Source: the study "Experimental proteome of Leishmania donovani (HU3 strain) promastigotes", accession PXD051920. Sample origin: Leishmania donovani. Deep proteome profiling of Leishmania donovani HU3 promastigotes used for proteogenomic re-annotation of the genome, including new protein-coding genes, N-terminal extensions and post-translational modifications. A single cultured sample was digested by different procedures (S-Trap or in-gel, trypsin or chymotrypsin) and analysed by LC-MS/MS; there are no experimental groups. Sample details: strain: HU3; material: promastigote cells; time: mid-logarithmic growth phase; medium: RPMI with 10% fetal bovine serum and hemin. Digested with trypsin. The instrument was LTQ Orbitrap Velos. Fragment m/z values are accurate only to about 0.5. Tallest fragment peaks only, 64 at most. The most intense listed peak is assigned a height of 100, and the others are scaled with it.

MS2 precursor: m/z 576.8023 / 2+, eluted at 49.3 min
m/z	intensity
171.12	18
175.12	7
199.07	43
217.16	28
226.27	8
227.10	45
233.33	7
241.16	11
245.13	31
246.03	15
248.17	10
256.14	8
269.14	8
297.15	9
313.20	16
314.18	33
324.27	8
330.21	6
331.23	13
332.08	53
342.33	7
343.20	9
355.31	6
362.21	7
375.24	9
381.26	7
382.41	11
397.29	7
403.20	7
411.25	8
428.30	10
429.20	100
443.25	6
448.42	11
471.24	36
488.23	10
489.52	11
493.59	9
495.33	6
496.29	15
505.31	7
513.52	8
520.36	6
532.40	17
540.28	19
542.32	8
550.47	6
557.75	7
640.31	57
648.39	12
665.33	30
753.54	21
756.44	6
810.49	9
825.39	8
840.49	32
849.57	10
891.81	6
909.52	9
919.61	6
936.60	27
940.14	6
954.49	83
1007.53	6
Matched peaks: 397.29 = y3 | 640.31 = y5 | 753.54 = y6 | 840.49 = y7 | 954.49 = y8 | 199.07 = b2 | 313.20 = b3 | 756.44 = b7 | 495.33 = b5-H2O | 496.29 = b5-NH3 | 825.39 = b8-H2O | 171.12 = a2
Best hit: VVNSINESYK (confidence 99%)
Calculated monoisotopic mass: 1151.5823 Da
Explained intensity: 29%
Bonds covered: 5 of 9
Precursor neutral mass: 1151.590 Da